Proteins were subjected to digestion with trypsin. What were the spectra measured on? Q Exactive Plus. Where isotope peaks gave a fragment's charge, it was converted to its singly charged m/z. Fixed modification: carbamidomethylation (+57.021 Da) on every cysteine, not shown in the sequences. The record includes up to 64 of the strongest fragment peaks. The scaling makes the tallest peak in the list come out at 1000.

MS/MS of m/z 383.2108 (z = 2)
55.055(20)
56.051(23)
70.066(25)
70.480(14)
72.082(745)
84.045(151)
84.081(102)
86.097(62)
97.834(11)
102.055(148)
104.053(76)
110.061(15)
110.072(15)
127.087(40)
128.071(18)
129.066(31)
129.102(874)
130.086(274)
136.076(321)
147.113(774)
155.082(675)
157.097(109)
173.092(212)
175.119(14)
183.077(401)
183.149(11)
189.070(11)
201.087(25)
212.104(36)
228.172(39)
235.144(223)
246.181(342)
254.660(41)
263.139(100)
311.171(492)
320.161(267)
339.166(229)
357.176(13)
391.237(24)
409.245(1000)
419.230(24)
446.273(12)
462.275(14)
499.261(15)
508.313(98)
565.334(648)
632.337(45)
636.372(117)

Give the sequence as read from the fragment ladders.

At charge 2+, a precursor m/z of 383.2108 gives a neutral mass of 764.407 Da.

Reading from the C-terminal end, the y series starts at water plus a proton (19.018):
y1 147.113: +128.095 = K
y2 246.181: +99.068 = V
y3 409.245: +163.064 = Y
y4 508.313: +99.068 = V
y5 565.334: +57.021 = G
y6 636.372: +71.038 = A
From the final y ion to the full peptide (MH+): 129.04 = E

b ladder, starting at 1.007 for a proton, read from the N-terminus:
b2 201.087: +200.080 = perhaps A + E (order unknown)
b? 357.176: +156.089 = perhaps R, or G + V (order unknown)
Final b -> MH+ less water: 390.23 = an unresolved gap

The assignment is EAGVYVK, and calculation gives its mass as 764.407 Da.

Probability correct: 0.99
Annotated peaks: 147.11 -> y1; 246.18 -> y2; 409.25 -> y3; 508.31 -> y4; 254.66 -> y4^2; 565.33 -> y5; 636.37 -> y6; 201.09 -> b2; 357.18 -> b4; 129.10 -> y1-H2O; 130.09 -> y1-NH3; 228.17 -> y2-H2O; 391.24 -> y3-H2O; 183.08 -> b2-H2O; 339.17 -> b4-H2O; 102.06 -> a1; 173.09 -> a2; 129.07 -> int(AG); 157.10 -> int(GV); 235.14 -> int(VY-CO); 263.14 -> int(VY); 320.16 -> int(GVY); 419.23 -> int(GVYV); 72.08 -> immonium V; 84.05 -> immonium E-H2O; 84.08 -> immonium K-NH3; 136.08 -> immonium Y